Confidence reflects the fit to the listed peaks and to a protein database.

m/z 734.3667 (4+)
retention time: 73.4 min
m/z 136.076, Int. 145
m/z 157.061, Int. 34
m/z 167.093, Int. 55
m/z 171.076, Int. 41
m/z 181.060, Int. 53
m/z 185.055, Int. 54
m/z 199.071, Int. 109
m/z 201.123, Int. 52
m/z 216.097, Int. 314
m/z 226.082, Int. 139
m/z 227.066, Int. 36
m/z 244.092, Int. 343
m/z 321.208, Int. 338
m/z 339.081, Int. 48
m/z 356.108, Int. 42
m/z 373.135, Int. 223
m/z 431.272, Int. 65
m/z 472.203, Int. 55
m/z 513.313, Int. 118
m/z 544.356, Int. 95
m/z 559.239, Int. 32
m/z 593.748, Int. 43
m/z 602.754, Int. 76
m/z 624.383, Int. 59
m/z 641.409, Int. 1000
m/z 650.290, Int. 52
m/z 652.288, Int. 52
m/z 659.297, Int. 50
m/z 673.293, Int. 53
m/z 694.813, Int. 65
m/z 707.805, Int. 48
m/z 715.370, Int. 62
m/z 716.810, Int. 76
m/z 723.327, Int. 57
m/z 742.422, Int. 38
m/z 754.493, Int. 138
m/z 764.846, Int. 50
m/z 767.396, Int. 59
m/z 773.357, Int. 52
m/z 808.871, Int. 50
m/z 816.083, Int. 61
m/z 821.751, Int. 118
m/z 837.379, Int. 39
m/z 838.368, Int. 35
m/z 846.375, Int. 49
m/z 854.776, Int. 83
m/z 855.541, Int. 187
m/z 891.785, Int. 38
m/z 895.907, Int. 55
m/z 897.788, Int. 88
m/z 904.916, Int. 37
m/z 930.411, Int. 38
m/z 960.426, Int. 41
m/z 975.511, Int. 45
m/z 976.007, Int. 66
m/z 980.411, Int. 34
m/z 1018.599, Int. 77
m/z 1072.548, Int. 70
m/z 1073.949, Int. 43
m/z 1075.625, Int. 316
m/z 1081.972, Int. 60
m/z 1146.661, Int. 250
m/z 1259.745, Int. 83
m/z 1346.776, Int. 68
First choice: NEEVYGVH[Carbamidomethyl]STYDHSLAGYTLPLQRK (85%); or anything else (15%)
Modified residues: carbamidomethylation on H8; Matched intensity: 74%; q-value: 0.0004; Neutral mass: 2933.438 Da
Assigned peaks: 641.409 = y5; 244.092 = b2; 321.208 = y5++; 1075.625 = y9; 216.097 = a2; 1146.661 = y10; 373.135 = b3; 855.541 = y7; 136.076 = imm Y; 226.082 = b2-H2O; 754.493 = y6; 821.751 = y21+++; 544.356 = y4; 897.788 = y23+++; 1259.745 = y11; 854.776 = y22+++; 1018.599 = y8; 1072.548 = y18++; 1346.776 = y12; 976.007 = y17++ isotope; 431.272 = y3; 715.370 = y18+++; 1081.972 = b19-H2O++; 767.396 = y20+++; 624.383 = y5-NH3; 472.203 = b4; 201.123 = internal SL; 975.511 = y17++; 356.108 = b3-NH3; 930.411 = b16++; 742.422 = y13++; 227.066 = b2-NH3; 559.239 = b14+++

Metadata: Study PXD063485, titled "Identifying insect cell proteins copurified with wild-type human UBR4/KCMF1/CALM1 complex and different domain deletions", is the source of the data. Species: Trichoplusia ni. Sample conditions: strain: High Five cells; material: purified recombinant human UBR4/KCMF1/CALM1 complex with copurified insect proteins; extract: HisTrap affinity and size-exclusion purification. Protein digestion was performed with trypsin. Which instrument and fragmentation? Orbitrap Exploris 480 and HCD.